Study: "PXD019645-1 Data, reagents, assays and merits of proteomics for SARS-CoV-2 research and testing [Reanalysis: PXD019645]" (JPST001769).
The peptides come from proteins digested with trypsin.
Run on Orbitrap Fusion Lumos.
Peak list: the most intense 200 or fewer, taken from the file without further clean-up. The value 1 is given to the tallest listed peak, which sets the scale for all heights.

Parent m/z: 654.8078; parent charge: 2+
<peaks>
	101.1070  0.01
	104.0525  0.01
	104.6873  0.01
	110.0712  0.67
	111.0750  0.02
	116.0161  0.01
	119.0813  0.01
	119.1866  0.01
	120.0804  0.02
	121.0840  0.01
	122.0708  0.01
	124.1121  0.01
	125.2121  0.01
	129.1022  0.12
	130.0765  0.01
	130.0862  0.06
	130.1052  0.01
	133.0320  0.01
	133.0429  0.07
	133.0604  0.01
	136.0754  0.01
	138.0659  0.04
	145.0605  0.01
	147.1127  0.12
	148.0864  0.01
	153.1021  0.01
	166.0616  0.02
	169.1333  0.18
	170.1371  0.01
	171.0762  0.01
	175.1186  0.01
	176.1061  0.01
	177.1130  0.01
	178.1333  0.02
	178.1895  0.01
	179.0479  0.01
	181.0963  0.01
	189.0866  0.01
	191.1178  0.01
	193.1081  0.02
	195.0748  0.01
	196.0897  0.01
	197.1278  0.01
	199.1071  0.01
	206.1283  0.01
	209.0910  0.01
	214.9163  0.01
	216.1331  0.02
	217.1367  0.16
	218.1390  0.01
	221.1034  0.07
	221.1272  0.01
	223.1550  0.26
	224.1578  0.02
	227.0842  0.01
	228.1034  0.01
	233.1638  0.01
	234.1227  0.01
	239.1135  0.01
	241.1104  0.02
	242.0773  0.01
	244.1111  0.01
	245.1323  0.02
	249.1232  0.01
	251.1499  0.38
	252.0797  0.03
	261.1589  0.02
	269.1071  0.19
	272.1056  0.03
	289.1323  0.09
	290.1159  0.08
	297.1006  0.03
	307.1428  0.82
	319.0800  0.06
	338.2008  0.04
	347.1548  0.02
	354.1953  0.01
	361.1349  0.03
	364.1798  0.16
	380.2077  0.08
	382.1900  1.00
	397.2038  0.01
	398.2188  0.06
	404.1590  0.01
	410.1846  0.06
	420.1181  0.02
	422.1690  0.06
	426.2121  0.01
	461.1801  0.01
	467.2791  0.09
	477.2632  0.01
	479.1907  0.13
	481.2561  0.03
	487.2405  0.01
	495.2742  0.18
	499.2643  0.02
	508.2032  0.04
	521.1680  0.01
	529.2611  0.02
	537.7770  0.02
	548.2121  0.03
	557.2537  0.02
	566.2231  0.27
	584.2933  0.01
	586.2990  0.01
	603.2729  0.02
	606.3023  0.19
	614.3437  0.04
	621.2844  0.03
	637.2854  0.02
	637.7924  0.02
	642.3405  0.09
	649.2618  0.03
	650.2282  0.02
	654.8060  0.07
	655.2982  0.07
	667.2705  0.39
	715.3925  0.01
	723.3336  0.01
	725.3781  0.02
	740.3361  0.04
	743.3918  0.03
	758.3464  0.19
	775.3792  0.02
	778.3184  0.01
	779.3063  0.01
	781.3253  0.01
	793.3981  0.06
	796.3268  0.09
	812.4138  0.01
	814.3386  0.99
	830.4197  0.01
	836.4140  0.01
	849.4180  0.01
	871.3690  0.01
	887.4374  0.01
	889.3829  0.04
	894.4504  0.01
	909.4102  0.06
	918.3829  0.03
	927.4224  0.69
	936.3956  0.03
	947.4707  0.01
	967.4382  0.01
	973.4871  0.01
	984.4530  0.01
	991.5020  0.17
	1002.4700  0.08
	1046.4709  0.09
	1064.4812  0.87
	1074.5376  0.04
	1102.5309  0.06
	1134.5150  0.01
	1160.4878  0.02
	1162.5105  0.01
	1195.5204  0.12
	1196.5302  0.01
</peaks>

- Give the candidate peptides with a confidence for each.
  LMHLFTSGDC[Carbamidomethyl]K - near certain, 99%

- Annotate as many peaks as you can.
  382.1900 is b3 | 814.3386 is y7 | 1064.4812 is y9 | 307.1428 is y2 | 927.4224 is y8 | 110.0712 is imm(H) | 667.2705 is y6 | 251.1499 is internal HL | 566.2231 is y5 | 223.1550 is internal HL-CO | 269.1071 is internal MH | 495.2742 is b4 | 364.1798 is b3-H2O | 217.1367 is a2 | 479.1907 is y4 | 147.1127 is y1 | 1195.5204 is y10 | 129.1022 is y1-H2O | 642.3405 is b5 | 1046.4709 is y9-H2O | 289.1323 is y2-H2O | 467.2791 is a4 | 796.3268 is y7-H2O | 290.1159 is y2-NH3 | 1002.4700 is b9 | 654.8060 is p(2+) | 133.0429 is imm(C(cam)) | 422.1690 is y3 | 398.2188 is internal HLF | 909.4102 is y8-H2O | 130.0862 is y1-NH3 | 614.3437 is a5 | 361.1349 is internal TSGD | 548.2121 is y5-H2O | 649.2618 is y6-H2O | 743.3918 is b6 | 529.2611 is internal MHLF | 261.1589 is internal LF | 499.2643 is internal HLFT | 241.1104 is internal MH-CO | 245.1323 is b2 | 725.3781 is b6-H2O | 420.1181 is internal SGDC[Carbamidomethyl] | 120.0804 is imm(F) | 111.0750 is imm(H) iso1 | 224.1578 is internal HL-CO iso1 | 233.1638 is internal LF-CO | 249.1232 is internal FT | 461.1801 is y4-H2O | 104.0525 is imm(M) | 354.1953 is a3 | 218.1390 is a2 iso1 | 404.1590 is y3-H2O | 887.4374 is b8 | 477.2632 is b4-H2O | 1196.5302 is y10 iso1 | 984.4530 is b9-H2O | 812.4138 is b7-H2O | 715.3925 is a6 | 830.4197 is b7 | 189.0866 is internal TS | 101.1070 is imm(K) | 1162.5105 is b10 | 221.1272 is internal FT-CO | 171.0762 is internal TS-H2O | 145.0605 is internal SG | 121.0840 is imm(F) iso1 | 130.1052 is y1-H2O iso1

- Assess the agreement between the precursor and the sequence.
  The error is +0.6 ppm relative to the theoretical m/z of 654.8074.